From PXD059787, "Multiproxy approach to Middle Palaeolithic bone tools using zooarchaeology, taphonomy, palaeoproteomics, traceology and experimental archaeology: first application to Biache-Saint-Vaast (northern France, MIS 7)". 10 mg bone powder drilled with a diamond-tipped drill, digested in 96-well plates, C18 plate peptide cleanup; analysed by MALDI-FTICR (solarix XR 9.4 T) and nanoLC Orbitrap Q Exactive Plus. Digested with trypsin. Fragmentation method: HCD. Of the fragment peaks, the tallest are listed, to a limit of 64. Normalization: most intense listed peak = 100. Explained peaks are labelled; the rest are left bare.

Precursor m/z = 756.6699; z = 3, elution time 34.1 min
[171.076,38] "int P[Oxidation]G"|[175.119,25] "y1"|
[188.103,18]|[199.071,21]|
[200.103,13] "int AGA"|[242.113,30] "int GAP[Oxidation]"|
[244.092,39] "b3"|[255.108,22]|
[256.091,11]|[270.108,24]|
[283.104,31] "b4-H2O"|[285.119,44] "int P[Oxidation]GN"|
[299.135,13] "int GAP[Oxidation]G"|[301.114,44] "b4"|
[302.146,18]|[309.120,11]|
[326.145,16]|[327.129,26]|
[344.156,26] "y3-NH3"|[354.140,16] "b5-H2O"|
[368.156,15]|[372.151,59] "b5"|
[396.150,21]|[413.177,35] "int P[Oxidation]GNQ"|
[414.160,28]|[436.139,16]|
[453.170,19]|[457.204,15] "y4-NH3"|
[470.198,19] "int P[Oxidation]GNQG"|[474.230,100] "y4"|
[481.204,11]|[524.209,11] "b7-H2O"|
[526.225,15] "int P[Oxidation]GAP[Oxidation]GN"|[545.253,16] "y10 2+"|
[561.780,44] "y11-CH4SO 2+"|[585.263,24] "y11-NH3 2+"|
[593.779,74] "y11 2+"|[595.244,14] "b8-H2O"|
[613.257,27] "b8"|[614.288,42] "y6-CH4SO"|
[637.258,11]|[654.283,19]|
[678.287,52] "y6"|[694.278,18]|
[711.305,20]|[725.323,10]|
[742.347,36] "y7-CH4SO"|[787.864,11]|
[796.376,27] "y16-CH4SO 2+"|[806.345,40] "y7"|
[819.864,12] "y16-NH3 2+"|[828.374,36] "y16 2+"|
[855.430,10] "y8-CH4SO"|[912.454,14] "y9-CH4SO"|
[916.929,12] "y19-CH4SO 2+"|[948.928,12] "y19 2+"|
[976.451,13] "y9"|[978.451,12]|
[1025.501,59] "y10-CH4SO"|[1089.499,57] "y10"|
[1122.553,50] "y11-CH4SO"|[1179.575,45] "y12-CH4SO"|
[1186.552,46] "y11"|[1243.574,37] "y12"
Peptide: GDAGAP[Oxidation]GAP[Oxidation]GNQGPP[Oxidation]GLQGM[Oxidation]P[Oxidation]GER (confidence 0.70)